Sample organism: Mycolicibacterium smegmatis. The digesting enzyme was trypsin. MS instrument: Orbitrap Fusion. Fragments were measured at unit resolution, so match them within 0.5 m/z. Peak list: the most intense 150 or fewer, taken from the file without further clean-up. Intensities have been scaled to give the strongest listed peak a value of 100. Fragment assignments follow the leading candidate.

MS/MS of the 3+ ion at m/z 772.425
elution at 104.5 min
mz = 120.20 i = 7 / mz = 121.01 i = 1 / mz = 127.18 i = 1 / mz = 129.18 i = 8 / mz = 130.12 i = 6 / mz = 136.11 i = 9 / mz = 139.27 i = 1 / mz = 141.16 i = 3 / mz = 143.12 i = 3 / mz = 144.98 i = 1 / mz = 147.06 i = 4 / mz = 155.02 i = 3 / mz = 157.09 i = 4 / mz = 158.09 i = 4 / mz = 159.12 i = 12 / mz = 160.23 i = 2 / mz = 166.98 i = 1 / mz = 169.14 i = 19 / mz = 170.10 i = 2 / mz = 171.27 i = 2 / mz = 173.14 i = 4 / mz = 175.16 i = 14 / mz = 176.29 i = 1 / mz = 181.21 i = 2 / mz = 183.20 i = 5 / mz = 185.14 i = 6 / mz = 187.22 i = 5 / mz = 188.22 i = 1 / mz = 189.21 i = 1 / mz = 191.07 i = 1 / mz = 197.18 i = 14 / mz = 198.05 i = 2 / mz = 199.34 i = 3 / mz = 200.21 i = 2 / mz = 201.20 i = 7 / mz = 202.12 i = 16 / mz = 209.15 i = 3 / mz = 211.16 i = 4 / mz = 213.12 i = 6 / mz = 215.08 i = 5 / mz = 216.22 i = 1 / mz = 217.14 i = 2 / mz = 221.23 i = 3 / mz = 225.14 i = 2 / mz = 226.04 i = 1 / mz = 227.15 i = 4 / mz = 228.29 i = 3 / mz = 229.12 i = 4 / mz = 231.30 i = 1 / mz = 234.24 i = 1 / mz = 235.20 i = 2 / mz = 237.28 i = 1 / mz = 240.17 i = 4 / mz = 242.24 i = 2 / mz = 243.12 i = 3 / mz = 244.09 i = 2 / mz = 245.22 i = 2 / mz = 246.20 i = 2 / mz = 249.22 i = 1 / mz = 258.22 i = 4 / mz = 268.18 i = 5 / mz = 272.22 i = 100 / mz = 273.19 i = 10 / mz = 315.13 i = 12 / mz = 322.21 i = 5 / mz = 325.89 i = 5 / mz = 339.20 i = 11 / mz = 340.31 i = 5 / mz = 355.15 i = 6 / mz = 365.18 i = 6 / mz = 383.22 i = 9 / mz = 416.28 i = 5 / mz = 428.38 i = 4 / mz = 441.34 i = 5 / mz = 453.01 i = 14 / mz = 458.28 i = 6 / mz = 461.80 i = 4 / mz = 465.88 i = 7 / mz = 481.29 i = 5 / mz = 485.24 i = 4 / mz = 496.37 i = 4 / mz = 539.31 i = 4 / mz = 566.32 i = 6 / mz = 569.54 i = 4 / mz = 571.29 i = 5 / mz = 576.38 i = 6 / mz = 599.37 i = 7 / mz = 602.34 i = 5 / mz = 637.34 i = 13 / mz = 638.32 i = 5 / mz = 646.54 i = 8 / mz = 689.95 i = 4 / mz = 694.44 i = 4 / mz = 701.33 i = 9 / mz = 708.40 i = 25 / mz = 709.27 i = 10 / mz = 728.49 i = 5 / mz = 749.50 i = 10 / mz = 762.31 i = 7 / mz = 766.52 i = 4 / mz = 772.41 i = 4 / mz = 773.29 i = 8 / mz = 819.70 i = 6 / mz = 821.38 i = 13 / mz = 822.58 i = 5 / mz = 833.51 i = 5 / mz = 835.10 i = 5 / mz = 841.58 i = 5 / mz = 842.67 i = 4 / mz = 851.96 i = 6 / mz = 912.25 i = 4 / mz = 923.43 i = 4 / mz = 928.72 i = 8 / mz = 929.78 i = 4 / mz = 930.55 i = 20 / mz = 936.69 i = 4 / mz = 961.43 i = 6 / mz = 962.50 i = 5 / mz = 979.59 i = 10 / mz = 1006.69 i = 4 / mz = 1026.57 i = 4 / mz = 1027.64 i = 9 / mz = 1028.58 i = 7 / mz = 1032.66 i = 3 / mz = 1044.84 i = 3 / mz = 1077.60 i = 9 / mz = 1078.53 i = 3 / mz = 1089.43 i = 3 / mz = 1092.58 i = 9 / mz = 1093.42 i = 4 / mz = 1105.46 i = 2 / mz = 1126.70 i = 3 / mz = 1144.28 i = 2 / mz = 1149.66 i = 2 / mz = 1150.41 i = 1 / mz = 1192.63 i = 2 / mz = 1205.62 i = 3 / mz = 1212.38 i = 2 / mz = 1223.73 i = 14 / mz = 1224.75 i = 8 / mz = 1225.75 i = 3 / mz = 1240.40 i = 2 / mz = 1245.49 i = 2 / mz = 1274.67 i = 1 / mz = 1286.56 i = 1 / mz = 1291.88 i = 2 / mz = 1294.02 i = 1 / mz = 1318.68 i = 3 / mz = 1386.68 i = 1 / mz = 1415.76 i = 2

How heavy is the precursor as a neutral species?
Subtract 1.00728 from the m/z and multiply the result by 3: 2314.253 Da.

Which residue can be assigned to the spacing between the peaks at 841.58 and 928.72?
Between the peaks lies a gap of 87.14, matching serine (S), for which the residue mass is 87.03.

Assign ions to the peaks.
175.16 -> y1 | 209.15 -> b2 | 272.22 -> y2 | 566.32 -> b5 | 599.37 -> y5 | 637.34 -> b6 | 638.32 -> b6 isotope | 694.44 -> b14++ | 708.40 -> b7 | 709.27 -> b7 isotope | 728.49 -> y6 | 821.38 -> b8 | 841.58 -> y7 | 928.72 -> y8 | 929.78 -> y8 isotope | 979.59 -> b10 | 1027.64 -> y9 | 1028.58 -> y9 isotope | 1092.58 -> b11 | 1093.42 -> b11 isotope | 1126.70 -> y10 | 1223.73 -> y11 | 1224.75 -> y11 isotope

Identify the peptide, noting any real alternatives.
AHDEIAAITGLPVVSLELVDPR
Confidence: high
Could also be: none

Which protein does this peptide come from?
Amidinotransferase (MSMEI_1379, I7FY62), residues 179 to 200; the same sequence is also encoded elsewhere (other genes: 1).

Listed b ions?
b2, b5, b6, b7, b8, b10, b11 and b14.

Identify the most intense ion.
The ion y2 gives the peak at m/z 272.22; it corresponds to the last 2 residues (PR), charge 1+.